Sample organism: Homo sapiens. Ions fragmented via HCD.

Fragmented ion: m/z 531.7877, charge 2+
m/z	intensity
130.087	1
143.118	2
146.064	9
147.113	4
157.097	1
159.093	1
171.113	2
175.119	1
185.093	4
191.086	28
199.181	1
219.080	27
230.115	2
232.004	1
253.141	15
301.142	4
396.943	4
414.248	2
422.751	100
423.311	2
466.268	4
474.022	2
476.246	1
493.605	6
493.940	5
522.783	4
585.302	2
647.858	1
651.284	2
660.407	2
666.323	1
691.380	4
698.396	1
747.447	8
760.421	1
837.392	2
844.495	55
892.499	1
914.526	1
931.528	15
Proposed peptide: MSPSWTLLK
Conf.: confident, 99%
Modifications: none
Calculated mass: 1061.5580 Da
Error: +2.7 ppm
Matched intensity: 77%
Bond coverage: 5 of 8
Protein match: Protection of telomeres protein 1 (POT1, Q9NUX5)
Residues: 144-152
Measured neutral mass: 1061.561 Da
Stretches of unproven order: W5-L8
Peak labels: y1-NH3 = 130.087, y1 = 147.113, internal SP-CO = 157.097, W immonium = 159.093, internal SP = 185.093, a2 = 191.086, b2 = 219.080, y7++ = 422.751, y8++ = 466.268, precursor-H2O++ = 522.783, internal PSWTL = 585.302, y5 = 660.407, y6 = 747.447, y7 = 844.495, y8 = 931.528